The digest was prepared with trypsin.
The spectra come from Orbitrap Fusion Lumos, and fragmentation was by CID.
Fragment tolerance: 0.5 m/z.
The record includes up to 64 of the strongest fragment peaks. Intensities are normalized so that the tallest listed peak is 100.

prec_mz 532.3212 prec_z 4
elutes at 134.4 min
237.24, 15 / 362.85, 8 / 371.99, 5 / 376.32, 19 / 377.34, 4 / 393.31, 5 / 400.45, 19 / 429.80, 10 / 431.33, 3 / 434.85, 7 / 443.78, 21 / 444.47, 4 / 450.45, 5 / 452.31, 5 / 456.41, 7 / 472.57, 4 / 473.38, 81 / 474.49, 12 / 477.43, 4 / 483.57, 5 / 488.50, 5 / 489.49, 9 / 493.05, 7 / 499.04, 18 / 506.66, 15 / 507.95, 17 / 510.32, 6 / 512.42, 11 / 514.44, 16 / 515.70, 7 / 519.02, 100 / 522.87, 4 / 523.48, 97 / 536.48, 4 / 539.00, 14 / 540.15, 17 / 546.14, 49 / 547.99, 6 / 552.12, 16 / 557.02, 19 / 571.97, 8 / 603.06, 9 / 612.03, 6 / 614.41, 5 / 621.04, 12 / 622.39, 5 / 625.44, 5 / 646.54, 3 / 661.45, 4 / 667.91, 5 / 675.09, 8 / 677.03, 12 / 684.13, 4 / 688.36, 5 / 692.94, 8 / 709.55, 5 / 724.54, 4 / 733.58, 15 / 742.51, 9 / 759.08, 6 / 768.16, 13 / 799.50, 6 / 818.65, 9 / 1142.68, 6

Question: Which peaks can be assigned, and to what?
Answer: 237.24 (y2++), 376.32 (y1+), 377.34 (y1+ iso1), 400.45 (b6++), 456.41 (b2+), 473.38 (y2+), 474.49 (y2+ iso1), 499.04 (b8-H2O++), 507.95 (b8++), 536.48 (b9++), 557.02 (y9++), 571.97 (b10++), 614.41 (b4+), 621.04 (y10++), 661.45 (y4+), 677.03 (b12++), 692.94 (y12++), 733.58 (b13++), 742.51 (b5+), 768.16 (b14-H2O++), 799.50 (b6+), 818.65 (b15-H2O++), 1142.68 (b10+)

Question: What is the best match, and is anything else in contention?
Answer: {"[TMT6plex]-LLASQGSQGAPLLSTPK[TMT6plex]": "99%"}